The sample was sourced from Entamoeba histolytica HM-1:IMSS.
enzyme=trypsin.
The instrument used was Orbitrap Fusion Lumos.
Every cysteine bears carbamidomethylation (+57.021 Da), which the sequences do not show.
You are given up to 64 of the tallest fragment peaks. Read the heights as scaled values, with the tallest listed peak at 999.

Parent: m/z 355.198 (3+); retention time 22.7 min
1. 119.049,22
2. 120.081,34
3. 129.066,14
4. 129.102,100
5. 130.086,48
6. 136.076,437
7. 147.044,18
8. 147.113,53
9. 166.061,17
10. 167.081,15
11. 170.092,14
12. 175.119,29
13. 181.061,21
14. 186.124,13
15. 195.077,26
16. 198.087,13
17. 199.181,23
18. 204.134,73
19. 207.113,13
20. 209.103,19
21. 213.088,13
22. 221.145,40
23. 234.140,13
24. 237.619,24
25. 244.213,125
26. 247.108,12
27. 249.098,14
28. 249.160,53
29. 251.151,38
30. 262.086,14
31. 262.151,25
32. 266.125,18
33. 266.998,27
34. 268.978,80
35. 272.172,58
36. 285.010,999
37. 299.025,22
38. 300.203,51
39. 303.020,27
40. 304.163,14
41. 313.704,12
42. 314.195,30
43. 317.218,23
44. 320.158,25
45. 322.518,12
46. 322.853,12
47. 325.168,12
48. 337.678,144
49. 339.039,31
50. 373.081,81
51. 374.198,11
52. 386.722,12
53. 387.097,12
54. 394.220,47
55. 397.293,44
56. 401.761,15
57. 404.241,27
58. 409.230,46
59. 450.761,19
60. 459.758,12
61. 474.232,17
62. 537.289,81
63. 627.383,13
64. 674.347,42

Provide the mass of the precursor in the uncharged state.
It is 1062.572 Da, since (m/z − 1.00728) × 3 gives that value.

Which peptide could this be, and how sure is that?
YLLHQHPR
Chance of being right: 99%

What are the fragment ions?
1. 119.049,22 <none>
2. 120.081,34 <none>
3. 129.066,14 <none>
4. 129.102,100 <none>
5. 130.086,48 <none>
6. 136.076,437 <immonium Y>
7. 147.044,18 <none>
8. 147.113,53 <none>
9. 166.061,17 <none>
10. 167.081,15 <none>
11. 170.092,14 <none>
12. 175.119,29 <y1>
13. 181.061,21 <none>
14. 186.124,13 <none>
15. 195.077,26 <none>
16. 198.087,13 <none>
17. 199.181,23 <none>
18. 204.134,73 <none>
19. 207.113,13 <none>
20. 209.103,19 <none>
21. 213.088,13 <none>
22. 221.145,40 <none>
23. 234.140,13 <none>
24. 237.619,24 <none>
25. 244.213,125 <none>
26. 247.108,12 <none>
27. 249.098,14 <none>
28. 249.160,53 <a2>
29. 251.151,38 <none>
30. 262.086,14 <none>
31. 262.151,25 <none>
32. 266.125,18 <none>
33. 266.998,27 <none>
34. 268.978,80 <none>
35. 272.172,58 <y2>
36. 285.010,999 <none>
37. 299.025,22 <none>
38. 300.203,51 <none>
39. 303.020,27 <none>
40. 304.163,14 <none>
41. 313.704,12 <none>
42. 314.195,30 <none>
43. 317.218,23 <none>
44. 320.158,25 <none>
45. 322.518,12 <none>
46. 322.853,12 <none>
47. 325.168,12 <none>
48. 337.678,144 <y5^2+>
49. 339.039,31 <none>
50. 373.081,81 <none>
51. 374.198,11 <none>
52. 386.722,12 <none>
53. 387.097,12 <none>
54. 394.220,47 <y6^2+>
55. 397.293,44 <none>
56. 401.761,15 <none>
57. 404.241,27 <none>
58. 409.230,46 <y3>
59. 450.761,19 <y7^2+>
60. 459.758,12 <none>
61. 474.232,17 <none>
62. 537.289,81 <y4>
63. 627.383,13 <none>
64. 674.347,42 <y5>

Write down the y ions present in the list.
y1, y2, y3, y4, y5, y6 and y7.

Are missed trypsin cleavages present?
Zero.

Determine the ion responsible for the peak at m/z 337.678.
The peak at m/z 337.678 is y5^2+: the last 5 residues (HQHPR), charge 2+.

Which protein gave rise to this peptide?
Importin beta family protein 3 (EHI_098340, C4LXB7), residues 399 to 406.